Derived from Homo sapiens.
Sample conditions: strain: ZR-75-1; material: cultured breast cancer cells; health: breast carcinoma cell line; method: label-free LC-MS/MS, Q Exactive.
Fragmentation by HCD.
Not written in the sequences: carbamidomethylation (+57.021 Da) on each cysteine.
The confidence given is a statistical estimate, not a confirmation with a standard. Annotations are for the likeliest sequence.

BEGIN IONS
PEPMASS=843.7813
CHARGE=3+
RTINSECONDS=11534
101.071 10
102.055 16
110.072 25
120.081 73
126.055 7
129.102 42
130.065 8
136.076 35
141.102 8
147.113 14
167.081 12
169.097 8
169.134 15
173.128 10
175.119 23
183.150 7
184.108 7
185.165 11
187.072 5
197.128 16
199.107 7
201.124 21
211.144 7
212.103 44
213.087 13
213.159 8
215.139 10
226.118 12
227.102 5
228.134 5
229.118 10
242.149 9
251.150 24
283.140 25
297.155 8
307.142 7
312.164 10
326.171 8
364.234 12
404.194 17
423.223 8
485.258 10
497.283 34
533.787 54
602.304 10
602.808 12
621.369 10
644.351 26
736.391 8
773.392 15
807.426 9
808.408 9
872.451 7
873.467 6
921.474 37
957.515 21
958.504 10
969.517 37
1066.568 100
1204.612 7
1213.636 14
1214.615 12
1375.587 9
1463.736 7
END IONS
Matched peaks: 497.283 -> y5, 644.351 -> y6, 773.392 -> y7, 872.451 -> y8, 969.517 -> y9, 485.258 -> y9++, 1066.568 -> y10, 533.787 -> y10++, 1213.636 -> y11, 251.150 -> b2, 364.234 -> b3, 621.369 -> b6, 736.391 -> b7, 807.426 -> b8, 921.474 -> b9, 602.304 -> b12++, 1463.736 -> b14, 312.164 -> y3-NH3, 141.102 -> PA-CO internal, 169.097 -> PA internal, 169.134 -> PV-CO internal, 173.128 -> LS-CO internal, 184.108 -> NP-CO internal, 187.072 -> DA internal, 197.128 -> PV internal, 201.124 -> LS internal, 212.103 -> NP internal, 229.118 -> ID internal, 283.140 -> ANP internal, 326.171 -> PVE internal, 423.223 -> PPVE internal, 102.055 -> Imm-E, 110.072 -> Imm-H, 120.081 -> Imm-F, 602.808 -> b12++ M+1
Assignment: LHLSGIDANPNALFPPVEFPAPRG
Conf.: firm, 99%
Close rivals: none
Modified residues: none
Monoisotopic mass: 2528.3176 Da
Precursor mass error: +1.8 ppm
Intensity explained: 68%
Taxon: Homo sapiens
Measured neutral mass: 2528.322 Da
Order taken from the database: L1-H2, S4-I6, P10-A12, P20-G24